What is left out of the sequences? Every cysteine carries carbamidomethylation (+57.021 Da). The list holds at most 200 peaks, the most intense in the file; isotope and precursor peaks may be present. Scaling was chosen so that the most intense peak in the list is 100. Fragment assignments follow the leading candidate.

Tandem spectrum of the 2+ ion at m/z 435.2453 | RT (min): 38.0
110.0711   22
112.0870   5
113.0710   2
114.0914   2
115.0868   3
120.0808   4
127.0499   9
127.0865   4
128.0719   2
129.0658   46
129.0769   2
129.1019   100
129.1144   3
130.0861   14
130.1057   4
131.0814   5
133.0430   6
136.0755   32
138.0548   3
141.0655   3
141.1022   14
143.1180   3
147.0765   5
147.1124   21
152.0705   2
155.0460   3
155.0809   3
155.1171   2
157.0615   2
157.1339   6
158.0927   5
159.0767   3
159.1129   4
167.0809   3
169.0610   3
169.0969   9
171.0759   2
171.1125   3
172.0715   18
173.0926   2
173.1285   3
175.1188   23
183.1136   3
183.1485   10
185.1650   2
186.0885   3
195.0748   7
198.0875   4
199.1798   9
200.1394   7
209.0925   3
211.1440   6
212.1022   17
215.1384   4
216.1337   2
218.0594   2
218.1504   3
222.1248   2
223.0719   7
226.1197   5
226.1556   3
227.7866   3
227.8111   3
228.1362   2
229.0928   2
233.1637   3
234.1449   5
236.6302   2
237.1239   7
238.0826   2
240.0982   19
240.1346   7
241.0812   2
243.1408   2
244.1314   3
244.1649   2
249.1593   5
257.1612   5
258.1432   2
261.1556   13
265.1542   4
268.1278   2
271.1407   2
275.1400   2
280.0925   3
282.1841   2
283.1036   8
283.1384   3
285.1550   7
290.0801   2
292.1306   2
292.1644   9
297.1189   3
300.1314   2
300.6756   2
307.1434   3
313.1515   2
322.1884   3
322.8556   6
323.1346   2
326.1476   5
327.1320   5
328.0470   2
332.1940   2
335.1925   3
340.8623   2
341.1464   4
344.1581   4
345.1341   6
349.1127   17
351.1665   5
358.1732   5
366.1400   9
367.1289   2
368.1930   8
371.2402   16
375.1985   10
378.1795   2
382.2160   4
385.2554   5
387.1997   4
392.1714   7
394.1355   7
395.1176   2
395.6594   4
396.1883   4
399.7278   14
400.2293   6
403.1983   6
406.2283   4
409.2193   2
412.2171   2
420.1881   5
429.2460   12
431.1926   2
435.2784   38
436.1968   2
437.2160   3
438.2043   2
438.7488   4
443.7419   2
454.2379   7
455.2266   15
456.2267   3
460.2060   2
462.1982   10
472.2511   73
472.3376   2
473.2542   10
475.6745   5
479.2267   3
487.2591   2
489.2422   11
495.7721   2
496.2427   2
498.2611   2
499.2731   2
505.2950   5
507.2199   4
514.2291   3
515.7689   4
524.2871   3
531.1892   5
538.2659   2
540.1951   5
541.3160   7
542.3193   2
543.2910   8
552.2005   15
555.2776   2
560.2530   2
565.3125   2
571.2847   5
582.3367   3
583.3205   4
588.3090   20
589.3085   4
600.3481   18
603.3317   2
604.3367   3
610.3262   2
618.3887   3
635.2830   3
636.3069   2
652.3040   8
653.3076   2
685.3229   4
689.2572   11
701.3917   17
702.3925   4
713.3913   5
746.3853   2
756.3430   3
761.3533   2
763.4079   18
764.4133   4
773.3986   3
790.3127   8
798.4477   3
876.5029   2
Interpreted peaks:
- 129.1019: y1-H2O+
- 147.1124: y1+
- 588.3090: y5+
- 701.3917: y6+
- 130.0861: y1-NH3+
- 399.7278: y7++
- 141.1022: a2+
- 261.1556: y2+
- 489.2422: y4+
- 375.1985: y3+
- 169.0969: b2+
- 400.2293: y7++ 13C
- 571.2847: y5-NH3+
- 358.1732: y3-NH3+
- 702.3925: y6+ 13C
- 589.3085: y5+ 13C
- 130.1057: y1-H2O+ 13C
- 244.1314: y2-NH3+
- 798.4477: y7+
- 282.1841: b3+
Candidate: APLVNNNK
Conf.: very likely
Modifications: none; Precursor mass error: -0.7 ppm; Share of listed intensity explained: 21%; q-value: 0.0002; From protein: Origin recognition complex subunit 2 (Orc2, Q60862); Measured neutral mass: 868.476 Da; Order taken from the database: none
Apparently also in the isolation window: GTGLNPNAK (2+), giving b2+ 159.0767, y2+ 218.1504, y3+ 332.1940, y4+ 429.2460, y5+ 543.2910, y7+ 713.3913

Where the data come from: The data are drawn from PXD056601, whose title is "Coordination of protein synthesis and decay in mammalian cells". The sample analysed here came from Mus musculus. Peptides were generated by digestion with trypsin. Fragmentation was carried out by HCD, with Orbitrap Exploris 480 as the instrument.